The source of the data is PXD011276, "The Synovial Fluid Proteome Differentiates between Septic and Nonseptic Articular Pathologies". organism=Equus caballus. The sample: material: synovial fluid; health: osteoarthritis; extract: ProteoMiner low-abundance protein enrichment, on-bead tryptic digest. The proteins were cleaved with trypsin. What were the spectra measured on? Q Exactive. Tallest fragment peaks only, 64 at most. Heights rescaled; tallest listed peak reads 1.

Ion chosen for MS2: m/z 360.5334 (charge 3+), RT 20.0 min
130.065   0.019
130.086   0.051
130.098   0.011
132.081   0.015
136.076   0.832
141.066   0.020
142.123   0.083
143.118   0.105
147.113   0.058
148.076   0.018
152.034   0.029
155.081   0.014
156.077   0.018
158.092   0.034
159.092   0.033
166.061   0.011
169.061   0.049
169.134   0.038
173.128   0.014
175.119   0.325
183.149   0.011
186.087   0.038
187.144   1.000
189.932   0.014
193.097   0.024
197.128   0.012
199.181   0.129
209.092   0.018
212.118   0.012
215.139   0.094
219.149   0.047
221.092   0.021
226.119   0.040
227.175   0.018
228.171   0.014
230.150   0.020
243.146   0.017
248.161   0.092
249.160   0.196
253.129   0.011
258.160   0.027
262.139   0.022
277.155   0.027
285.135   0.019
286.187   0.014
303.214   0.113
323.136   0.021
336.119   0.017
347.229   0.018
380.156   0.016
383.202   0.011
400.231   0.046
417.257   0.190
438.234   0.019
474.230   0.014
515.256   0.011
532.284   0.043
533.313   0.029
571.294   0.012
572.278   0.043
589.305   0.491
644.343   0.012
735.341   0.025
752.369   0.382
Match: TLIYGDNKR, very strong
Chemical formula: C47H78N14O15; Monoisotopic mass: 1078.5771 Da; Matched intensity: 79%; Cleavages seen: 7 of 8; Source protein: Immmunoglobulin lambda light chain variable region (IGL, A0A0A1E470); Residues: 67-75
What each peak is: 136.076 [imm. Y], 158.092 [y(1)-NH3], 175.119 [y(1)], 187.144 [a(2)], 193.097 [int. YG-CO], 197.128 [b(2)-H2O], 199.181 [int. LI-CO], 215.139 [b(2)], 221.092 [int. YG], 227.175 [int. LI], 243.146 [int. NK], 249.160 [int. IY-CO], 277.155 [int. IY], 286.187 [y(2)-NH3], 303.214 [y(2)], 336.119 [int. YGD], 400.231 [y(3)-NH3], 417.257 [y(3)], 515.256 [y(4)-NH3], 532.284 [y(4)], 571.294 [y(5)-H2O], 572.278 [y(5)-NH3], 589.305 [y(5)], 735.341 [y(6)-NH3], 752.369 [y(6)]